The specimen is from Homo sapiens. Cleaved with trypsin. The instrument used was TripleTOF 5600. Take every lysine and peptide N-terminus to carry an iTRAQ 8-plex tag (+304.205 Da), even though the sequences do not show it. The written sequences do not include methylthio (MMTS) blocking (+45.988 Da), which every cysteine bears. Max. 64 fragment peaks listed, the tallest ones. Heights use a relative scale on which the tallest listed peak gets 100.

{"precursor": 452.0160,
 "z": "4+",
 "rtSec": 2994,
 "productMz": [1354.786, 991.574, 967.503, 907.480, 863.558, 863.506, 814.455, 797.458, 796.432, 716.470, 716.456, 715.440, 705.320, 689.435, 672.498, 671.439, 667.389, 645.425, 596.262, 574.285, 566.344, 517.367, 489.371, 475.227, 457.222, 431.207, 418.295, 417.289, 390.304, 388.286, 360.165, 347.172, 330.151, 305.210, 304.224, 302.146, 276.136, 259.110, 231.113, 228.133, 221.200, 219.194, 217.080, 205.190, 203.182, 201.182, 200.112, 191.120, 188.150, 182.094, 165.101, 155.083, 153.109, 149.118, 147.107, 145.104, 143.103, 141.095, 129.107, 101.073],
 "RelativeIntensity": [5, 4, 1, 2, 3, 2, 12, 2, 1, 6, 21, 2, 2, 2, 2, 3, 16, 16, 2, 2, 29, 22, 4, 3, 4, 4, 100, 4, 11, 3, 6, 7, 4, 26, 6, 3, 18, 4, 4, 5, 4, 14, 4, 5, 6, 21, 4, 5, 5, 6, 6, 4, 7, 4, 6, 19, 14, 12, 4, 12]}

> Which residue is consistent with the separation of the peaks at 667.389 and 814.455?
The two peaks differ by 147.066; this matches phenylalanine (F), residue mass 147.068.

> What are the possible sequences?
LVQAFQFTDK
Estimated confidence: 99%

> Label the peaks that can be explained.
217.080 -> internal TD | 228.133 -> internal VQ | 305.210 -> intact tag | 347.172 -> internal QAF | 390.304 -> a1 | 418.295 -> b1 | 475.227 -> internal QAFQ | 489.371 -> a2 | 517.367 -> b2 | 566.344 -> y2 | 645.425 -> b3 | 667.389 -> y3 | 716.456 -> b4 | 796.432 -> y4-18 | 814.455 -> y4 | 991.574 -> b6

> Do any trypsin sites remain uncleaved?
Zero missed sites.

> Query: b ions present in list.
b1, b2, b3, b4 and b6.

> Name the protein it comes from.
Peroxiredoxin-1 (PRDX1, Q06830), residues 159 to 168.

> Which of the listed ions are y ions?
y2, y3 and y4.